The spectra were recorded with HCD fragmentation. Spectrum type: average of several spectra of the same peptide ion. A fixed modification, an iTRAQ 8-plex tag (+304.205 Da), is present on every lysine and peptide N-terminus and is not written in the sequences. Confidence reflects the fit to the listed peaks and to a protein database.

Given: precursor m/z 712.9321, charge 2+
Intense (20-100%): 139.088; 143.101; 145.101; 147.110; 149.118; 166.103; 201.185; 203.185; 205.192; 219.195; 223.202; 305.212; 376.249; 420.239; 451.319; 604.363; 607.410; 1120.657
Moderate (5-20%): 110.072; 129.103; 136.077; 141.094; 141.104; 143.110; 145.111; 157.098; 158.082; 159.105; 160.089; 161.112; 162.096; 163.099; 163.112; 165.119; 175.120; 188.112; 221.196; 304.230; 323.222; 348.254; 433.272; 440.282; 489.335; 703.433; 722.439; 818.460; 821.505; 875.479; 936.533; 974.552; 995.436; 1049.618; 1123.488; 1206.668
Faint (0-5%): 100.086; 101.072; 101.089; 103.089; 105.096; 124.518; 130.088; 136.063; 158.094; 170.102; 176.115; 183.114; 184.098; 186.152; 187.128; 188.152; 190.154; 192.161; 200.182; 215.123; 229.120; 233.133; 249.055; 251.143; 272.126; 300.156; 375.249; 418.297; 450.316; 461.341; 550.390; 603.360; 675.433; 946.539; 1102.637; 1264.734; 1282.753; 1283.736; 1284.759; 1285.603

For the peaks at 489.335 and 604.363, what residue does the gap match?
The residue mass of aspartate (D) is 115.027, which matches the gap of 115.028.

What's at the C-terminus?
Lysine [K].

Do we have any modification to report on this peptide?
Yes. Present: deamidation on N5.

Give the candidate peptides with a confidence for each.
* AIDVN[+0.9840]GVK, 0.99

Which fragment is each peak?
272.126 = int(VN[+0.9840]G), 305.212 = cleaved tag, 348.254 = a1, 376.249 = b1, 451.319 = y1, 461.341 = a2, 489.335 = b2, 550.390 = y2, 604.363 = b3, 607.410 = y3, 675.433 = a4, 703.433 = b4, 722.439 = y4, 818.460 = b5, 821.505 = y5, 875.479 = b6, 936.533 = y6, 974.552 = b7, 1049.618 = y7

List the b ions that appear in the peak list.
b1, b2, b3, b4, b5, b6 and b7.

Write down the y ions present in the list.
y1, y2, y3, y4, y5, y6 and y7.